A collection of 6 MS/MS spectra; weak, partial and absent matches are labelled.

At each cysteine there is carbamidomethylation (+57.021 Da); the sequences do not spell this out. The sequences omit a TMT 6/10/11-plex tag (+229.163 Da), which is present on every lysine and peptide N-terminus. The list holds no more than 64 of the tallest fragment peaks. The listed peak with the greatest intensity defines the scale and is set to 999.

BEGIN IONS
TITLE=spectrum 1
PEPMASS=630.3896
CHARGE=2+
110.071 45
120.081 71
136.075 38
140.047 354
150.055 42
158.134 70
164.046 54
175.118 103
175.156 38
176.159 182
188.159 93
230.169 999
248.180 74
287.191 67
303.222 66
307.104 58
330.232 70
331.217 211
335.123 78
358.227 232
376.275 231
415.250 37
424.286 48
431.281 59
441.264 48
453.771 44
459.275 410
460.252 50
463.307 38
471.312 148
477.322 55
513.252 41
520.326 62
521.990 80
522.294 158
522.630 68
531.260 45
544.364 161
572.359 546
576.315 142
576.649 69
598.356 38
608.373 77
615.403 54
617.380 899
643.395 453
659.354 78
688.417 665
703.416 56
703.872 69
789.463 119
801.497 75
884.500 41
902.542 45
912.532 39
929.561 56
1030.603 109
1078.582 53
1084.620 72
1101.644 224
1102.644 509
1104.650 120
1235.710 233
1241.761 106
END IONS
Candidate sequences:
1) TQIAPGSK | 99%
Monoisotopic mass: 1258.7651 Da | Precursor mass error: -0.3 ppm | Cleavages seen: 7 of 7 | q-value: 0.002 | Residues whose order the peaks leave open: none
Annotation:
- y1, 376.275
- y2, 463.307
- y3, 520.326
- y4, 617.380
- y5, 688.417
- y6, 801.497
- y7, 929.561
- b1, 331.217
- b2, 459.275
- b3, 572.359
- b4, 643.395
- b7, 884.500
- y7-NH3, 912.532
- b2-H2O, 441.264
- a1, 303.222
- a2, 431.281
- a3, 544.364
- a4, 615.403
- whole tag, 230.169

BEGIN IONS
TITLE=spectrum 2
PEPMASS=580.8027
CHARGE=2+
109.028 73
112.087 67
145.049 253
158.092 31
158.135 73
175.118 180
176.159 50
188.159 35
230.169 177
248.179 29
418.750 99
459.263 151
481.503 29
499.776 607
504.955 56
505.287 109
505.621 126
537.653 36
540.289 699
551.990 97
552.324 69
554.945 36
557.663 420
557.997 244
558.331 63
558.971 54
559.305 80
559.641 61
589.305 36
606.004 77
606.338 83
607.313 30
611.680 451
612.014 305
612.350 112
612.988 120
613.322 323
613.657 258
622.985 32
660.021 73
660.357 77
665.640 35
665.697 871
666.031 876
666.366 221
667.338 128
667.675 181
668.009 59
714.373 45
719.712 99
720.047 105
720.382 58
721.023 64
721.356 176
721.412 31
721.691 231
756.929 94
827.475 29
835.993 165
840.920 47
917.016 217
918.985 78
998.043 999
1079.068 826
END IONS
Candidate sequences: no peptide assigned

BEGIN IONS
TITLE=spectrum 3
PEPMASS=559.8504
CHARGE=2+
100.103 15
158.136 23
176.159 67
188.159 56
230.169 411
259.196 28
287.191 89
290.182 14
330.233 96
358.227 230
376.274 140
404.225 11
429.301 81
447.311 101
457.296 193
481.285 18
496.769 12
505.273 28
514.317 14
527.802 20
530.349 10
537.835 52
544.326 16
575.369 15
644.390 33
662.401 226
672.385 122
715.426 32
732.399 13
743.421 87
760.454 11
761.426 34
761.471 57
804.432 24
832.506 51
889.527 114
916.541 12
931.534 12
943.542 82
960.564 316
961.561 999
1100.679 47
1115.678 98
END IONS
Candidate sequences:
1) GAVTNAK | 70%
2) something else | 30%
Annotation:
- y1, 376.274
- y2, 447.311
- y4, 662.401
- y5, 761.471
- y6, 832.506
- b1, 287.191
- b2, 358.227
- b3, 457.296
- b5, 672.385
- b6, 743.421
- y3-NH3, 544.326
- y4-H2O, 644.390
- a1, 259.196
- a2, 330.233
- a3, 429.301
- a6, 715.426
- whole tag, 230.169

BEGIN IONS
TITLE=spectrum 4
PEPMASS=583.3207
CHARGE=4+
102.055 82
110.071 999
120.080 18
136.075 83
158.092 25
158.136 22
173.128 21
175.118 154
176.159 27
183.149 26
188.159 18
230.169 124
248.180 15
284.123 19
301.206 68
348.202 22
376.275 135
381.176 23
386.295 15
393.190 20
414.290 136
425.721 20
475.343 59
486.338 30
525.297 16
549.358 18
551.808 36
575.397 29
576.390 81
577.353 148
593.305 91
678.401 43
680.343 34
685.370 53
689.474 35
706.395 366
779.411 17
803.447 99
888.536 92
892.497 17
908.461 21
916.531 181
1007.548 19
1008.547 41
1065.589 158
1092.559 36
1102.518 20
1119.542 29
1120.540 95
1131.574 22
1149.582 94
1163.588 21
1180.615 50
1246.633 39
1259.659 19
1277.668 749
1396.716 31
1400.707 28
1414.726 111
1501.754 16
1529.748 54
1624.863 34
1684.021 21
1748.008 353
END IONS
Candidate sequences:
1) ALYEPLHPDKDTVSMR | 99%
Monoisotopic mass: 2329.2506 Da | Precursor mass error: +1.3 ppm | Cleavages seen: 12 of 15 | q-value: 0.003 | Residues whose order the peaks leave open: K10-D11, T12-V13, S14-M15
Annotation:
- y1, 175.118
- y3, 393.190
- y5, 593.305
- y7, 1065.589
- y8, 1180.615
- y9, 1277.668
- y10, 1414.726
- y12, 1624.863
- b1, 301.206
- b2, 414.290
- b3, 577.353
- b4, 706.395
- b5, 803.447
- b6, 916.531
- y1-NH3, 158.092
- y8-NH3, 1163.588
- y9-H2O, 1259.659
- y10-H2O, 1396.716
- a2, 386.295
- a3, 549.358
- a4, 678.401
- a6, 888.536
- internal PLH, 348.202
- internal PDKD, 685.370
- imm(E), 102.055
- imm(H), 110.071
- imm(Y), 136.075
- whole tag, 230.169

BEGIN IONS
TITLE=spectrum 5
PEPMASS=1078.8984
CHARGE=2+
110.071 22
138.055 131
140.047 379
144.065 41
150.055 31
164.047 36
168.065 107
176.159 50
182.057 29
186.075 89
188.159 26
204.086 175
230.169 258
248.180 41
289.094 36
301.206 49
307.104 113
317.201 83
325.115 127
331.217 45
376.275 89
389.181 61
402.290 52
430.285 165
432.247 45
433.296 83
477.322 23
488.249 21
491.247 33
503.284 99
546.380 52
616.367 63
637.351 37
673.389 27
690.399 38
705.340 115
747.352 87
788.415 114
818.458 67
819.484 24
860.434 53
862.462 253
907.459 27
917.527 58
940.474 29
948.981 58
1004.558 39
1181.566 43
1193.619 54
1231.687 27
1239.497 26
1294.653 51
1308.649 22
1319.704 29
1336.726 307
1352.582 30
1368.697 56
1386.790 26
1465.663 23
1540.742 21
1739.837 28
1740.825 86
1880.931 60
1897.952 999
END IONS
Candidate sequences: no peptide assigned

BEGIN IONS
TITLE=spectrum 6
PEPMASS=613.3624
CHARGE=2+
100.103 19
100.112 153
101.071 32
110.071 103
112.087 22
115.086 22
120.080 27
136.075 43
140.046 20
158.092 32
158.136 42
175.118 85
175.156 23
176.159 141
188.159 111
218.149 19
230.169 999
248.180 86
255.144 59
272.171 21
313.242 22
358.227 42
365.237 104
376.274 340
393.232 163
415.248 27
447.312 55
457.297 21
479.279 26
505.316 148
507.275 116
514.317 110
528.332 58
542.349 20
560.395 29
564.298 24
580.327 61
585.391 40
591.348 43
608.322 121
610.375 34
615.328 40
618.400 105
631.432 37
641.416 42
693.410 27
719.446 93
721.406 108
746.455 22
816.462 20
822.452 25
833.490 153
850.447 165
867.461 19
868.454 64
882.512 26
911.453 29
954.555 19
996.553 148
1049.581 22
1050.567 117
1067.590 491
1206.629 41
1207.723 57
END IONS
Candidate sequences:
1) NALLQNAPR | 85%
2) something else | 15%
Monoisotopic mass: 1224.7142 Da | Precursor mass error: -3.2 ppm | Cleavages seen: 6 of 8 | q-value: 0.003 | Residues whose order the peaks leave open: Q5-A7
Annotation:
- y1, 175.118
- y2, 272.171
- y8, 882.512
- b2, 415.248
- b3, 528.332
- b4, 641.416
- b7, 954.555
- y1-NH3, 158.092
- y2-NH3, 255.144
- imm(Q), 101.071
- imm(R-NH3), 112.087
- whole tag, 230.169

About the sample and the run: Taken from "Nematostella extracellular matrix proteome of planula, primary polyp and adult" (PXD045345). The sample was taken from Nematostella vectensis. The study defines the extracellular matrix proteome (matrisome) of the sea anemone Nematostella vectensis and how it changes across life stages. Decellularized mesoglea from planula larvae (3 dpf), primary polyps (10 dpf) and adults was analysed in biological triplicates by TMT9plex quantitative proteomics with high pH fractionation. Digestion protease: trypsin. What were the spectra measured on? Q Exactive.